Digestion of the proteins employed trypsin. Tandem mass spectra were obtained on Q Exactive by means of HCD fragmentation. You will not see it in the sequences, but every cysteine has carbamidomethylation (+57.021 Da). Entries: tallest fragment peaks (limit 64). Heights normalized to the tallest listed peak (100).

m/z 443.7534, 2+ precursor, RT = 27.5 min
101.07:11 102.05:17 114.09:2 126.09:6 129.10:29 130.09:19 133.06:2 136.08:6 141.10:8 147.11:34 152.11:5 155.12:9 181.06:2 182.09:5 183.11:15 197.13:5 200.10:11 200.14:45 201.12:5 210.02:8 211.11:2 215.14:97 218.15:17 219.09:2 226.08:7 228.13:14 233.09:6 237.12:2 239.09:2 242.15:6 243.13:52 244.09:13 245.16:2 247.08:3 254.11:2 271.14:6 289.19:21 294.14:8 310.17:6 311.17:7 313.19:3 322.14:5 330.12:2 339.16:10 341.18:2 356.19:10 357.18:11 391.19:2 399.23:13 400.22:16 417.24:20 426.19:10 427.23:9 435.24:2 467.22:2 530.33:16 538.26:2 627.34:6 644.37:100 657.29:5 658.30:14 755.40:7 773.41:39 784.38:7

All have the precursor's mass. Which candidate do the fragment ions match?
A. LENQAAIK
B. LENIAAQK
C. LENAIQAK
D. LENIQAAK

It is D, LENIQAAK.

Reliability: 0.99
Matched peaks: 101.07 [immonium Q] | 102.05 [immonium E] | 129.10 [y1-18] | 130.09 [y1-17] | 147.11 [y1] | 200.10 [internal-QA] | 200.14 [y2-18] | 201.12 [y2-17] | 215.14 [a2] | 218.15 [y2] | 226.08 [internal-EN-18] | 228.13 [internal-NI] | 242.15 [internal-IQ] | 243.13 [b2] | 244.09 [internal-EN] | 271.14 [internal-QAA] | 289.19 [y3] | 313.19 [internal-IQA] | 339.16 [b3-18] | 356.19 [internal-NIQ] | 357.18 [b3] | 399.23 [y4-18] | 400.22 [y4-17] | 417.24 [y4] | 427.23 [internal-NIQA] | 435.24 [precursor-17(2+)] | 530.33 [y5] | 627.34 [y6-17] | 644.37 [y6] | 755.40 [y7-18] | 773.41 [y7]